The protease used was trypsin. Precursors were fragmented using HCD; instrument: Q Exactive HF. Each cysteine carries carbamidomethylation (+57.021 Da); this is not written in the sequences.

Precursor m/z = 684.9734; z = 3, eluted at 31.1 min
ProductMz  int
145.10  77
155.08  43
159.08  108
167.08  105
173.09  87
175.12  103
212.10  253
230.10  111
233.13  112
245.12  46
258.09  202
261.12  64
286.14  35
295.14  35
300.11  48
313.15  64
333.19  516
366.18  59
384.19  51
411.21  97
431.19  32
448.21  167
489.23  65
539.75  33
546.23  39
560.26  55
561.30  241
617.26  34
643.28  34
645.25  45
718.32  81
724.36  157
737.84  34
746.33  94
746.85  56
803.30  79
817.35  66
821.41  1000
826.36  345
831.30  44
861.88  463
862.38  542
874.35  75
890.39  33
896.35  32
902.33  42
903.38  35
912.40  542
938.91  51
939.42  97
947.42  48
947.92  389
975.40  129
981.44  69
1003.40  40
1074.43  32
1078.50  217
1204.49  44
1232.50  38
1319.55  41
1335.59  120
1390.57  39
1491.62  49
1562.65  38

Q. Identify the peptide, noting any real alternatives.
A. GTATACRPCPCPYIDASR (firm)

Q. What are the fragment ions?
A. 145.10 [TA-CO internal]; 155.08 [TA-H2O internal]; 159.08 [b2]; 173.09 [TA internal]; 175.12 [y1]; 212.10 [b3-H2O]; 230.10 [PC-CO internal]; 233.13 [PY-CO internal]; 245.12 [y2-NH3]; 258.09 [PC internal]; 261.12 [PY internal]; 313.15 [b4-H2O]; 333.19 [y3]; 384.19 [b5-H2O]; 411.21 [y7++]; 431.19 [y4-NH3]; 448.21 [y4]; 489.23 [PYID internal]; 539.75 [y9++]; 561.30 [y5]; 724.36 [y6]; 737.84 [y12-NH3++]; 817.35 [y13-H2O++]; 821.41 [y7]; 826.36 [y13++]; 861.88 [y14++]; 862.38 [y14++ 13C]; 912.40 [y15++]; 938.91 [y16-H2O++]; 939.42 [y16-H2O++ 13C]; 947.92 [y16++]; 981.44 [y8]; 1078.50 [y9]; 1204.49 [a11]; 1232.50 [b11]; 1335.59 [y11]

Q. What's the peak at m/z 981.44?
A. The ion observed at m/z 981.44 is y8. It represents the last 8 residues (CPYIDASR), charge 1+.

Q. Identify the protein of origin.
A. Basement membrane-specific heparan sulfate proteoglycan core protein (A0A481BCW8), residues 809 to 826 (not unique: other genes encoding it, 14).

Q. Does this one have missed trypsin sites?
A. Count: 0.